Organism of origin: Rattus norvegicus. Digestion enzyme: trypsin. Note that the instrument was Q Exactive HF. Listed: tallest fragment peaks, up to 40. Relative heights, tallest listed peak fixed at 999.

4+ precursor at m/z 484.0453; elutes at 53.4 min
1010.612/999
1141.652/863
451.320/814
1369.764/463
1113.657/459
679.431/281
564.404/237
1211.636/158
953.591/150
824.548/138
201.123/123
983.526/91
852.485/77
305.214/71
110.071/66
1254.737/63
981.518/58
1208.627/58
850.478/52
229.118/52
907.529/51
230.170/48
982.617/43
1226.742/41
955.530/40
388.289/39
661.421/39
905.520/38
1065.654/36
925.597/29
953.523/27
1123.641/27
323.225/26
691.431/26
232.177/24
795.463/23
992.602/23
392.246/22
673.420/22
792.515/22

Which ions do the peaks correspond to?
m/z 451.32: y1 +K(tmtpro)
m/z 564.40: y2 +I
m/z 679.43: y3 +D
m/z 792.52: y4 +I
m/z 392.25: b1 +(tmtpro)-S
m/z 824.55: b2 +K(tmtpro)
m/z 953.59: b3 +E
m/z 1010.61: b4 +G
m/z 1141.65: b5 +M
m/z 1254.74: b6 +I
m/z 1369.76: b7 +D
m/z 661.42: y3-H2O
m/z 992.60: b4-H2O
m/z 1123.64: b5-H2O
m/z 925.60: a3
m/z 982.62: a4
m/z 1113.66: a5
m/z 1226.74: a6
m/z 201.12: int ID-CO
m/z 229.12: int ID
m/z 305.21: cleaved tag

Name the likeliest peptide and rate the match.
(tmtpro)-SK(tmtpro)EGMIDIK(tmtpro)
Confidence in the match: 0.99

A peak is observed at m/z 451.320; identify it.
The peak at m/z 451.320 is the ion y1, which here means the last residue (K), charge 1+.

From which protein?
Ras-related protein Rab-6B (Rab6b, A0A0G2JT78), residues 184 to 192.

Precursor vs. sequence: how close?
m/z (calc) = 484.0457; error = -0.8 ppm.

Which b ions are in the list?
b1, b2, b3, b4, b5, b6 and b7.